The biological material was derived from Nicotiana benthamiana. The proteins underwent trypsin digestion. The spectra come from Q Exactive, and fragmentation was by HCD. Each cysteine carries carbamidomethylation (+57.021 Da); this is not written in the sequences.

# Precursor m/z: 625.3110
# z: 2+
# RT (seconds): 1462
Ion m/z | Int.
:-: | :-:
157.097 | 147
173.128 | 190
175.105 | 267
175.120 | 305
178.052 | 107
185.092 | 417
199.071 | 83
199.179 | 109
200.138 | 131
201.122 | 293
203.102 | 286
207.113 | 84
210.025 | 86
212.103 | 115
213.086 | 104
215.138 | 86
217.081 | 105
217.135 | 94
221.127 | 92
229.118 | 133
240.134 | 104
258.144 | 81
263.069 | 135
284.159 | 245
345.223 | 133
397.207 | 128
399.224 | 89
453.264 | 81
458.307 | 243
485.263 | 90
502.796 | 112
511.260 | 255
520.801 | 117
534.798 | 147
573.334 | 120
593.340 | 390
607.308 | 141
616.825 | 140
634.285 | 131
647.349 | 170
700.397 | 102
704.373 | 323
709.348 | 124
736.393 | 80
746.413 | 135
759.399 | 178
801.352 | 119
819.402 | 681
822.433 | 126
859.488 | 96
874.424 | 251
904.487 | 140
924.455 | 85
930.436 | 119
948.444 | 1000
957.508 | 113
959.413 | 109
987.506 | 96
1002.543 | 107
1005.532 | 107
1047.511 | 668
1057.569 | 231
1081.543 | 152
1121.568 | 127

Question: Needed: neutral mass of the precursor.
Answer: By the relation M = (m/z − 1.00728) × 2, M is 1248.607 Da.

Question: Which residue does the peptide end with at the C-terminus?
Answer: It is arginine (R).

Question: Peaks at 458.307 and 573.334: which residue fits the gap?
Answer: The step is 115.027; aspartate (D) has residue mass 115.027 and matches it.

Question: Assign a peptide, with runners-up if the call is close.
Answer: TTVEDMDIAVR [0.95]

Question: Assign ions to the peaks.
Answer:
mz,ion
175.120,y1
345.223,y3
458.307,y4
573.334,y5
704.373,y6
819.402,y7
948.444,y8
1047.511,y9
203.102,b2
930.436,y8-H2O
185.092,b2-H2O
284.159,b3-H2O
175.105,a2
173.128,TV-CO internal
201.122,TV internal
229.118,VE internal
399.224,DIAV internal